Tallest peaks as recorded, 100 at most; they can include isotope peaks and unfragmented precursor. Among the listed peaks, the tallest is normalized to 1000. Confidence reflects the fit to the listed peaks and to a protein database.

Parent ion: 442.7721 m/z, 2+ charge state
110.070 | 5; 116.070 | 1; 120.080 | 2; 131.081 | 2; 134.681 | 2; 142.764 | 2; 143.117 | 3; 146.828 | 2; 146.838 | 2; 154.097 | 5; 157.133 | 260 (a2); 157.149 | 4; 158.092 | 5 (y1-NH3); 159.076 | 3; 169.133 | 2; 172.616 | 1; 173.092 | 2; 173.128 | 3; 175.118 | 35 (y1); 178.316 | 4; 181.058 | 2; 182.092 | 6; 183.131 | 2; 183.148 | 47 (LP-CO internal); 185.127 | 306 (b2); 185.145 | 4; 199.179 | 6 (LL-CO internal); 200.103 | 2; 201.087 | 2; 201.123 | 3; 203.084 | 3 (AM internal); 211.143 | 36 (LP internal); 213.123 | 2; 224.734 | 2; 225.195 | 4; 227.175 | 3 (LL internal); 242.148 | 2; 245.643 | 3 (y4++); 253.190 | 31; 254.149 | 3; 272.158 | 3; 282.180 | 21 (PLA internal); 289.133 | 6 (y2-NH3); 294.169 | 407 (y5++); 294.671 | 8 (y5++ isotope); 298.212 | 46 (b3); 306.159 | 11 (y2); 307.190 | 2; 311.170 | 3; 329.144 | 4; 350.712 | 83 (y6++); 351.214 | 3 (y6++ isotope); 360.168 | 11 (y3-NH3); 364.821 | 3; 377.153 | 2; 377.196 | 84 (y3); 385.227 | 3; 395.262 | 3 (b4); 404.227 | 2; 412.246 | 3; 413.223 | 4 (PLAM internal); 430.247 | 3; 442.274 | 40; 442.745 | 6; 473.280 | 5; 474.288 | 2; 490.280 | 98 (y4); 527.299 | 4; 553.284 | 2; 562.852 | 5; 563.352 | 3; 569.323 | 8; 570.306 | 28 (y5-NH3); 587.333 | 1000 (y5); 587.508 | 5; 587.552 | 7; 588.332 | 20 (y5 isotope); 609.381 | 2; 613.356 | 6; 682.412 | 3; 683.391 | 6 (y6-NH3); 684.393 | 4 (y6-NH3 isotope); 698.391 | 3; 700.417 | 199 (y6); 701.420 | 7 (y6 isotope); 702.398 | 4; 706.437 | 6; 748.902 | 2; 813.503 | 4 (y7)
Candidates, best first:
#1 ALLPLAMR (99%)
Modifications: none
Theoretical neutral mass: 883.5313 Da
Precursor mass error: -1.9 ppm
Intensity explained: 92%
Bond coverage: 7 of 7
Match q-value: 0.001

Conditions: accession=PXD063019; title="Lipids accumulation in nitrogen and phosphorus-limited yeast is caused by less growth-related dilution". The study covers Yarrowia lipolytica and Rhodotorula toruloides. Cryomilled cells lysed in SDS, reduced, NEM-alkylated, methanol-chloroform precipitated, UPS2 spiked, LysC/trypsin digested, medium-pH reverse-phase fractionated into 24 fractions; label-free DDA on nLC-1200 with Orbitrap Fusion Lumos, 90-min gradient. Digestion: trypsin. The technique used to fragment the peptides was HCD.